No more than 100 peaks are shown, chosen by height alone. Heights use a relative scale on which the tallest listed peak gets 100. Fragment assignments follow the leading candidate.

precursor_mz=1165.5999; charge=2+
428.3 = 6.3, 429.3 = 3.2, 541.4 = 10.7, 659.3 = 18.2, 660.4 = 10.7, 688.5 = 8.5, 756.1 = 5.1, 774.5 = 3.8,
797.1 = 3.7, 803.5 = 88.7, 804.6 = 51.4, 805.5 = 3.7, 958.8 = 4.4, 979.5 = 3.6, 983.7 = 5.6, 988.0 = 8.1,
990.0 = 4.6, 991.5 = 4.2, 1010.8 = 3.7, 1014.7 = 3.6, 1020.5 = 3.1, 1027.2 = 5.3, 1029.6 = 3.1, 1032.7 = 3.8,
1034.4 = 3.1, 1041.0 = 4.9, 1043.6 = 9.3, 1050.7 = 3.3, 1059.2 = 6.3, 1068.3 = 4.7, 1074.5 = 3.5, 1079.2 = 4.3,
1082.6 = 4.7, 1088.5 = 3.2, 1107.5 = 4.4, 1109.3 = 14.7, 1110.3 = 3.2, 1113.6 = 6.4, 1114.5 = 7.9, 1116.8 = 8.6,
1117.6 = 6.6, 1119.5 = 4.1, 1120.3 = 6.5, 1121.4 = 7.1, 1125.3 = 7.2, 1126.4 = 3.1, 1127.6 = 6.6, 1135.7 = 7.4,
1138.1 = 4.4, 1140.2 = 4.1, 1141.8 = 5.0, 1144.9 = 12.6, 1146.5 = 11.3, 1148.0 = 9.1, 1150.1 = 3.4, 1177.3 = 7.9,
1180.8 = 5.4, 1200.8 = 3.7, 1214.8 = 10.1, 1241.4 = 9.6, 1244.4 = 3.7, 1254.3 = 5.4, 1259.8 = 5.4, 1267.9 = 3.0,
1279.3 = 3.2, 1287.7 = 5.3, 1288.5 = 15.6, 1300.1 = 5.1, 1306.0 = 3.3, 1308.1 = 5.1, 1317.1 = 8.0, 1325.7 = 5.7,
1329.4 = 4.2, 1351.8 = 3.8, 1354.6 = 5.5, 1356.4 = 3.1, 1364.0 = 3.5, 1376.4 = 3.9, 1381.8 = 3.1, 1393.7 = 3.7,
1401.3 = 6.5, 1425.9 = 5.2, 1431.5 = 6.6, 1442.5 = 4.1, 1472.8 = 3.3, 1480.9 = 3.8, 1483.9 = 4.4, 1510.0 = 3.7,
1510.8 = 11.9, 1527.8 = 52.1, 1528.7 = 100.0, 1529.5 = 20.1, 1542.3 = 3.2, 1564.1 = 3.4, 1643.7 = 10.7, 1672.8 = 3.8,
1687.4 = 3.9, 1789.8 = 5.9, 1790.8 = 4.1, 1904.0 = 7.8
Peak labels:
* 803.5 = b5
* 1527.8 = y14
* 804.6 = b5 iso1
* 659.3 = y6
* 1510.8 = y14-NH3
* 541.4 = b3
* 1043.6 = y10
* 688.5 = b4
* 428.3 = b2
* 1789.8 = y16
* 1325.7 = y12-H2O
* 1287.7 = b9
* 1790.8 = y16 iso1
* 774.5 = y7
Proposed peptide: (+229.16)-VVIFDPSWNPATDAQAVDR - 0.90
Modifications: a TMT 6/10/11-plex tag on the N-terminus | Monoisotopic mass: 2329.1906 Da | Matched intensity: 33% | Backbone bonds with an ion: 7 of 18 | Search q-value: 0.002 | From protein: DNA excision repair protein ERCC-6-like (ERCC6L, Q2NKX8) | Residues: 551-569 | Order taken from the database: V1-V2, P6-N9, P10-T12, A14-R19

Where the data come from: The sample derives from Homo sapiens. The sample: fraction: 17. Proteins were cut into peptides with trypsin. Measured on Orbitrap Fusion Lumos (CID). MS2 resolution: low (0.5 m/z tolerance).